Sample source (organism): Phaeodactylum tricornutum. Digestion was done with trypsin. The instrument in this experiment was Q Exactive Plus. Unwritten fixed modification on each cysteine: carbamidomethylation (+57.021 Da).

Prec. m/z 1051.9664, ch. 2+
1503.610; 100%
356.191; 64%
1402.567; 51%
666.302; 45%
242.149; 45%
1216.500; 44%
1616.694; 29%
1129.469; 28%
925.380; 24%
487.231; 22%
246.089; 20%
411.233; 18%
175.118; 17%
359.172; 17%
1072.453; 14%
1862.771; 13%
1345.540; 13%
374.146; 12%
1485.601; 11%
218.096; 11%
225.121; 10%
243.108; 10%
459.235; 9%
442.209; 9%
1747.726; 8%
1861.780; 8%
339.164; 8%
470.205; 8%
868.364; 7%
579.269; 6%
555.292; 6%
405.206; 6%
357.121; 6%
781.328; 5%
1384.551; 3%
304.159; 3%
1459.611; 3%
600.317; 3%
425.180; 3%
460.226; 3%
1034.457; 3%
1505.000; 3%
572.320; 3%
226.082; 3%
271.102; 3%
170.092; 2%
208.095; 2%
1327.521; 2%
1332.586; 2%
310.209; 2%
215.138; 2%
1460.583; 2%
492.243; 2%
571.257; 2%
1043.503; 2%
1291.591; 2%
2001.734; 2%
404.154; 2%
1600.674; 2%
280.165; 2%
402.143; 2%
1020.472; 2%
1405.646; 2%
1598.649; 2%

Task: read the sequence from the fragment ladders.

The precursor ion (m/z 1051.9664, charge 2+) has a neutral mass of 2101.918 Da.

With water plus a proton (19.018) as the starting point, the y ladder from the C-terminus reads:
y1 175.118: +156.100 = R
y2 304.159: +129.041 = E
y3 405.206: +101.047 = T
y4 492.243: +87.037 = S
y5 579.269: +87.026 = S
y6 666.302: +87.033 = S
y7 781.328: +115.026 = D
y8 868.364: +87.036 = S
y9 925.380: +57.016 = G
y10 1072.453: +147.073 = F
y11 1129.469: +57.016 = G
y12 1216.500: +87.031 = S
y13 1345.540: +129.040 = E
y14 1402.567: +57.027 = G
y15 1503.610: +101.043 = T
y16 1616.694: +113.084 = L/I
y17 1747.726: +131.032 = M
y18 1861.780: +114.054 = N
What remains between the final y ion and the whole peptide (MH+)? 241.15 = possibly L/I + Q (order not shown)

From the N-terminus, the b series, with one proton (1.007) as its origin:
b2 242.149: +241.142 = possibly L/I + Q (order not shown)
b3 356.191: +114.042 = N
b4 487.231: +131.040 = M
b5 600.317: +113.086 = L/I

Sequence with mass gaps: <gap 241.142>NMLTGESGFGSDSSSTER. L stands for leucine or isoleucine, which have the same mass.

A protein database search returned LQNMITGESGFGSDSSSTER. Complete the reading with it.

The gap of 241.142 is LQ, calculated 241.143.
Its calculated mass is 2101.922 Da, and the precursor gives 2101.918.

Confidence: very strong
Fragment ions: 175.118 is y1 | 215.138 is internal IT | 218.096 is internal NM-CO | 225.121 is b2-NH3 | 242.149 is b2 | 243.108 is internal QN | 246.089 is internal NM | 304.159 is y2 | 339.164 is b3-NH3 | 356.191 is b3 | 359.172 is internal NMI | 374.146 is internal QNM | 405.206 is y3 | 459.235 is a4 | 470.205 is b4-NH3 | 487.231 is b4 | 492.243 is y4 | 572.320 is a5 | 579.269 is y5 | 600.317 is b5 | 666.302 is y6 | 781.328 is y7 | 868.364 is y8 | 925.380 is y9 | 1072.453 is y10 | 1129.469 is y11 | 1216.500 is y12 | 1327.521 is y13-H2O | 1345.540 is y13 | 1384.551 is y14-H2O | 1402.567 is y14 | 1485.601 is y15-H2O | 1503.610 is y15 | 1616.694 is y16 | 1747.726 is y17 | 1861.780 is y18 | 1862.771 is y18 M+1